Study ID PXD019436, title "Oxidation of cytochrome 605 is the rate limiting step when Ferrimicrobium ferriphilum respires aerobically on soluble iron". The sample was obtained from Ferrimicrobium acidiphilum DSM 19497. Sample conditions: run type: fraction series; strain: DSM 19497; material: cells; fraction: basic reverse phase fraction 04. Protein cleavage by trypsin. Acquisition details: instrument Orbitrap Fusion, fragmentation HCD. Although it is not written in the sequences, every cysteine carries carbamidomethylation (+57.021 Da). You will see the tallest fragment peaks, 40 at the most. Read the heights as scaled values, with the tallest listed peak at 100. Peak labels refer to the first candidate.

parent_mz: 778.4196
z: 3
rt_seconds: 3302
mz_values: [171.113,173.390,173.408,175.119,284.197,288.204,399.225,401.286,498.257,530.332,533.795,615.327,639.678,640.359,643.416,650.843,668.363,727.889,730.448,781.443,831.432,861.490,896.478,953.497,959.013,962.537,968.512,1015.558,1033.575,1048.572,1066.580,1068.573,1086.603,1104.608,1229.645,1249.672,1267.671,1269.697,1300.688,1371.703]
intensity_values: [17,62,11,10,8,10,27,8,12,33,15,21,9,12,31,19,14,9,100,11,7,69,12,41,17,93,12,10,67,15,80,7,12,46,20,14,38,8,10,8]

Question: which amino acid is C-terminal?
R, arginine.

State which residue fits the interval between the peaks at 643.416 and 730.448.
Delta = 87.032; match: serine (S) (residue mass 87.032).

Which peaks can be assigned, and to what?
175.119 y1; 288.204 y2; 401.286 y3; 530.332 y4; 643.416 y5; 730.448 y6; 861.490 y7; 962.537 y8; 1033.575 y9; 1104.608 y10; 1267.671 y11; 171.113 b2; 284.197 b3; 399.225 b4; 668.363 b7; 781.443 b8; 896.478 b9; 953.497 b10; 1066.580 b11; 1229.645 b12; 1300.688 b13; 1015.558 y9-H2O; 1086.603 y10-H2O; 1249.672 y11-H2O; 959.013 y18-H2O^2+; 1048.572 b11-H2O; 498.257 internal-PATLD

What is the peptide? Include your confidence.
VALDPATLDGIYAATMSIELLR, probability 0.99

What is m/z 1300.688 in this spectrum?
m/z 1300.688 = b13; the first 13 residues (VALDPATLDGIYA), charge 1+.